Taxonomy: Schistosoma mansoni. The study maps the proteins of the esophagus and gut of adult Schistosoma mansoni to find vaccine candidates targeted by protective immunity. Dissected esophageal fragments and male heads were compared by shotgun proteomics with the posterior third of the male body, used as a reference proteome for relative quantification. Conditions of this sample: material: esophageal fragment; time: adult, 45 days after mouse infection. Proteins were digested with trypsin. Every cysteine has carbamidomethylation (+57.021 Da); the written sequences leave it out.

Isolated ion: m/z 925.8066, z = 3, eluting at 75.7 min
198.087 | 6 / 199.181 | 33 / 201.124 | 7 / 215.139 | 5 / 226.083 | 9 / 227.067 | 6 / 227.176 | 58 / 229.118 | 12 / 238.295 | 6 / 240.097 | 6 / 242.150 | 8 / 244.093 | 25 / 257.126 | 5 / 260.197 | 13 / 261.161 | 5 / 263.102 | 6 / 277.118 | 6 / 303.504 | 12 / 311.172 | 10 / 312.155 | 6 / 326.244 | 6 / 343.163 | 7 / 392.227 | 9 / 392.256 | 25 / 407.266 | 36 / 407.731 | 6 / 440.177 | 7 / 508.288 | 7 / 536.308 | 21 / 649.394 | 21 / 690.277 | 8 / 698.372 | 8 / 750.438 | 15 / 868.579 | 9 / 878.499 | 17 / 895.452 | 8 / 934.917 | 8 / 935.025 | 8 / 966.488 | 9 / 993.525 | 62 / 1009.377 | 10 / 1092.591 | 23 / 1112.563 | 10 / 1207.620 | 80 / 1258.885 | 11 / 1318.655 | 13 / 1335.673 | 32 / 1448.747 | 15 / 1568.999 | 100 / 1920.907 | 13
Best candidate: ILVENEQSAQQSLQDVDQTLEFLK [confident, 99%]
Calculated monoisotopic mass: 2774.3974 Da; Bonds covered: 14 of 23; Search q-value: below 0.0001; From protein: Prefoldin subunit 3 (G4VDV2); Residues the ladder does not order: E4-E6, Q7-Q10, Q11-L13, L23-K24
Fragment matches: y10+ = 1207.620 | y8+ = 993.525 | b2+ = 227.176 | y3+ = 407.266 | a2+ = 199.181 | y11+ = 1335.673 | EN internal = 244.093 | y9+ = 1092.591 | y4+ = 536.308 | y5+ = 649.394 | y7+ = 878.499 | y6+ = 750.438 | y2+ = 260.197 | y11-NH3+ = 1318.655 | VE internal = 229.118 | b10+ = 1112.563 | EN-H2O internal = 226.083 | b9-H2O+ = 966.488 | b8-H2O+ = 895.452 | LQ internal = 242.150 | b6+ = 698.372 | VEN internal = 343.163 | SL internal = 201.124 | b3+ = 326.244 | EF internal = 277.118 | QQ internal = 257.126 | FL internal = 261.161 | TL internal = 215.139